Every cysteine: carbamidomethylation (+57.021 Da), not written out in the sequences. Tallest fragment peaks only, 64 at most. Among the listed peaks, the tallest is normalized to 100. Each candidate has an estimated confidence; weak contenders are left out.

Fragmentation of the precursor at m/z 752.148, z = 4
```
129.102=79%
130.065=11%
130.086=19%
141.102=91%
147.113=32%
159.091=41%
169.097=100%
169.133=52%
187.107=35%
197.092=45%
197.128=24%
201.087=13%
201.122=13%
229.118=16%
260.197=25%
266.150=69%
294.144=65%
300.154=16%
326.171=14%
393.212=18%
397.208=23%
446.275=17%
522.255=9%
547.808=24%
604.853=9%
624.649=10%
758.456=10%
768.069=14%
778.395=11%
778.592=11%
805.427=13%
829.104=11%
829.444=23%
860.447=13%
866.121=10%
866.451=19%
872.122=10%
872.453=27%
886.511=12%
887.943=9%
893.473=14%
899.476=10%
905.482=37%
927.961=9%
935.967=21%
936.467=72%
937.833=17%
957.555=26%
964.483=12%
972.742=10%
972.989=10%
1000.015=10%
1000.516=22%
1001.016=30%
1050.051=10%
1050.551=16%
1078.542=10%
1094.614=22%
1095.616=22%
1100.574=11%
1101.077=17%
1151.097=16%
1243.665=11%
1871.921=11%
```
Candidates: {"D[Dehydrated]VPVEALTTVKPYCNEIHAQAQLWLK": "85%"}
Mods: dehydration on D1
Molecular formula: C137H213N35O39S
Matched intensity: 52%
Cleavages seen: 14 of 25
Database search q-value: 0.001
Identified fragments:
a2	169.097
y1-H2O	129.102
a3	266.150
b3	294.144
b2	197.092
imm. W	159.091
y1	147.113
y16^2+ iso2	1001.016
y8	957.555
y2	260.197
y9^2+	547.808
PVEA internal	397.208
y16^2+ iso1	1000.516
y9 iso1	1095.616
y9	1094.614
y15^2+	935.967
y1-NH3	130.086
b4	393.212
y3	446.275
VEA internal	300.154
PVE internal	326.171
y7	886.511
b14^2+	778.395
y6	758.456
y16^2+	1000.015
b5	522.255

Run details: The protease used was trypsin. Instrument and fragmentation method: Orbitrap Exploris 480, HCD.